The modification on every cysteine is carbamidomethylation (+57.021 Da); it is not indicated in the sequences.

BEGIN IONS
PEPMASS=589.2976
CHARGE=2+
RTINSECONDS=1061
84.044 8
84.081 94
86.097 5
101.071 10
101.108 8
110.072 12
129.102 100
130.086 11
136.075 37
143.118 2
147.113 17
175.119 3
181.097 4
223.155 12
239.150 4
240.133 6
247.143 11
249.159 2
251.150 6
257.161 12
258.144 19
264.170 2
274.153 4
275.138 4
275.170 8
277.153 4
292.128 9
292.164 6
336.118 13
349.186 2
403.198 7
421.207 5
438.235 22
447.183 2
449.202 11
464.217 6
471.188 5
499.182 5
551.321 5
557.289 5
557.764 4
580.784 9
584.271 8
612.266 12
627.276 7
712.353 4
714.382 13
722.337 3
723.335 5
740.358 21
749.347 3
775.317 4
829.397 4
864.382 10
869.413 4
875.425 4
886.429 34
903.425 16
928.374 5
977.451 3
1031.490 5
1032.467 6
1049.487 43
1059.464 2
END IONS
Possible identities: {"KYGDYLYQK": "99%"}
Modifications: none | Formula: C56H80N12O16 | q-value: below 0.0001 | Protein: E3 ubiquitin-protein ligase PEP5 (SMACR_04158, A0A8S8ZQ59) | Position in protein: 387-395 | Organism: Sordaria macrospora | Order not shown by the fragments: none
Assigned peaks: 147.113 y1, 275.170 y2, 438.235 y3, 551.321 y4, 714.382 y5, 829.397 y6, 886.429 y7, 1049.487 y8, 292.164 b2, 349.186 b3, 464.217 b4, 627.276 b5, 740.358 b6, 903.425 b7, 1031.490 b8, 129.102 y1-18, 130.086 y1-17, 257.161 y2-18, 258.144 y2-17, 421.207 y3-17, 869.413 y7-17, 1032.467 y8-17, 274.153 b2-18, 275.138 b2-17, 447.183 b4-17, 722.337 b6-18, 723.335 b6-17, 101.108 a1, 264.170 a2, 875.425 a7, 580.784 precursor-17^2, 249.159 internal YL-28, 277.153 internal YL, 292.128 internal YQ, 336.118 internal YGD, 449.202 internal GDYL, 499.182 internal YGDY, 84.044 imm. Q-17, 84.081 imm. K-17, 86.097 imm. L/I, 101.071 imm. Q, 136.075 imm. Y

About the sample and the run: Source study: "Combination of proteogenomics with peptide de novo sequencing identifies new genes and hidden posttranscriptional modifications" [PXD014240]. Sample from Sordaria macrospora. The enzyme used for digestion was trypsin.